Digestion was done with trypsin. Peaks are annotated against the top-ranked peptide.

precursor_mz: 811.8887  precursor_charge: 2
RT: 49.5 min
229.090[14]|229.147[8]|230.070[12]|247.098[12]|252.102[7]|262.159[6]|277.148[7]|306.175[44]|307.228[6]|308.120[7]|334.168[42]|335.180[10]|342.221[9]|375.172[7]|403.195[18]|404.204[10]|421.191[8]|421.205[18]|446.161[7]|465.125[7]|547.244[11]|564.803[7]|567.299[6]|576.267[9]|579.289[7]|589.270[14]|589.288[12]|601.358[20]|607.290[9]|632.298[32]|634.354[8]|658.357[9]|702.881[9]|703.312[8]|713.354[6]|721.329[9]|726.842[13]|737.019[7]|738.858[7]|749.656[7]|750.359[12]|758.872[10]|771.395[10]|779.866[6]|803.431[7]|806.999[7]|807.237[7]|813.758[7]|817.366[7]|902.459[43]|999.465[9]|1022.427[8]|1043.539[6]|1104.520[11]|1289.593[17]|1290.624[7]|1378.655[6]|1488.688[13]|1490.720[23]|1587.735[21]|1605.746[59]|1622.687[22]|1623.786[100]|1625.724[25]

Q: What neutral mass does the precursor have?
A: Multiplying (m/z − 1.00728) by 2 gives a neutral mass of 1621.763 Da.

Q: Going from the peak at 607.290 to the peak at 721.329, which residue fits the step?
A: gap=114.039; residue=asparagine (N); residue mass=114.043

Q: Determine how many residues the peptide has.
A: It has 13 residues.

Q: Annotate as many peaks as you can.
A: 229.09 (y_2-H2O), 306.18 (a_2), 403.20 (b_3-H2O), 421.21 (b_3), 579.29 (a_4), 589.27 (b_4-H2O), 601.36 (y_5), 607.29 (b_4), 632.30 (b_10^2), 703.31 (b_5-H2O), 721.33 (b_5), 726.84 (y_12^2), 902.46 (y_8), 999.47 (y_9-NH3), 1022.43 (b_8), 1289.59 (y_11), 1490.72 (b_12)

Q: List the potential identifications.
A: [+57.0215]-LYSWNGEDKLINN
ID confidence: 85%

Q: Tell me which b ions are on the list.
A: b3, b4, b5, b8, b10 and b12.

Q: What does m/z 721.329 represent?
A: The peak at m/z 721.329 is the ion b_5, which here means the first 5 residues (LYSWN), charge 1+.

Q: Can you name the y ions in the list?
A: y5, y8, y11 and y12.